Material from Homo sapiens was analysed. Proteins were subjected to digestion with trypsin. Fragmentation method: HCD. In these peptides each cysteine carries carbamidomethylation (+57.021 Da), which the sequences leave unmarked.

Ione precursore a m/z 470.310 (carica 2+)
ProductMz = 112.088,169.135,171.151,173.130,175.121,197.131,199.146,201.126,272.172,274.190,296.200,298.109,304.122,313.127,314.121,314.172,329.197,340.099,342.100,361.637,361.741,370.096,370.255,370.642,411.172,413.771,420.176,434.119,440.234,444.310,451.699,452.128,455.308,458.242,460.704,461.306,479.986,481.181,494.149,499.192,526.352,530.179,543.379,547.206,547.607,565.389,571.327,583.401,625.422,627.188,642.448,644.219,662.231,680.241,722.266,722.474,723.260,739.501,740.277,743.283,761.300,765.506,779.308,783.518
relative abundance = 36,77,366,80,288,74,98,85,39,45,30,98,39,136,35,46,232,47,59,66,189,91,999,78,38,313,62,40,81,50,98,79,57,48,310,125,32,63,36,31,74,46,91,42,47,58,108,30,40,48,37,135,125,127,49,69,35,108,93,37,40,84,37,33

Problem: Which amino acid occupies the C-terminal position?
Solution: Arginine, written R.

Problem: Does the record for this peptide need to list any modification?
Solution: Negative.

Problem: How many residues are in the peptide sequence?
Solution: 8 residues in total.

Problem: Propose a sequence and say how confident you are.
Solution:
1. LSPVVIRR (highly likely, 90%)

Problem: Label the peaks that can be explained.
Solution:
175.12: y1
444.31: y3
543.38: y4
642.45: y5
739.50: y6
370.26: y6^2
413.77: y7^2
201.13: b2
765.51: b7
526.35: y4-NH3
625.42: y5-NH3
722.47: y6-NH3
361.74: y6-NH3^2
173.13: a2
461.31: prec-H2O^2
169.14: PV-CO internal
171.15: VV-CO internal
197.13: PV internal
199.15: VV internal
296.20: PVV internal
565.39: PVVIR internal
112.09: Imm-R-NH3

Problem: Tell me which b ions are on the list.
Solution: b2 and b7.

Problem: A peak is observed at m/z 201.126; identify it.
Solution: Ion b2 is the peak at m/z 201.126: the first 2 residues (LS), charge 1+.

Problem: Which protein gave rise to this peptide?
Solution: CMT1A duplicated region transcript 15 protein (CDRT15, Q96T59), residues 37 to 44.

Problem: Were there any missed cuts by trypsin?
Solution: The chain stayed uncut after R7, which makes 1.